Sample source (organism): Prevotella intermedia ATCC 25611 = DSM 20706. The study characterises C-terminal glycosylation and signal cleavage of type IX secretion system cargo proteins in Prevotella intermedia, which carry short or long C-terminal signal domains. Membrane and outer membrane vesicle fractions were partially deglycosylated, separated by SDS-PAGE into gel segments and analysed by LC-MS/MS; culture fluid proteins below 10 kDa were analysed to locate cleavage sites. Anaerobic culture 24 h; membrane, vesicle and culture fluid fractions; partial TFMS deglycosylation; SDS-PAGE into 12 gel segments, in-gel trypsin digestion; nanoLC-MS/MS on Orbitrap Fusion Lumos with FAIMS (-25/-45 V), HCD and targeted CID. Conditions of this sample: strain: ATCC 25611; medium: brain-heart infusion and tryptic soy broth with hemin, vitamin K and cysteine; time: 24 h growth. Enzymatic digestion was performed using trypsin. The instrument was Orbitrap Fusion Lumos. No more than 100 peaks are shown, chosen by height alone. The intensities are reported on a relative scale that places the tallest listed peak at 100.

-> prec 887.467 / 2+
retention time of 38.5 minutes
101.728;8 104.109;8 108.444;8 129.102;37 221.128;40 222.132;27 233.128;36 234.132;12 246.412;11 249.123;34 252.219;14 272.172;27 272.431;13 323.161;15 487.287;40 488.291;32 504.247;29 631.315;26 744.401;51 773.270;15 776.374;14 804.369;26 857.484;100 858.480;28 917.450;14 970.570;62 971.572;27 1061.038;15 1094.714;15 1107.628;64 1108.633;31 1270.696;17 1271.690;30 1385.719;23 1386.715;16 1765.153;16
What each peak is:
233.13 → a2
234.13 → a2 iso1
272.17 → y2
504.25 → b4
631.32 → y6
744.40 → y7
776.37 → a6
804.37 → b6
857.48 → y8
858.48 → y8 iso1
917.45 → b7
970.57 → y9
971.57 → y9 iso1
1107.63 → y10
1108.63 → y10 iso1
1270.70 → y11
1385.72 → y12
1386.72 → y12 iso1
Candidate: [Delta:H(2)C(2)]-SFKDYHIILASNSPR
Estimated confidence: 85%
Not ruled out: none close
Calculated monoisotopic mass: 1772.9210 Da
Intensity explained: 61%
Bond coverage: 8 of 14
Protein match: dTTP/UTP pyrophosphatase (maf, A0A2M8TJF2)
Location: 2-16
Protein's organism: Prevotella intermedia
Precursor neutral mass: 1772.919 Da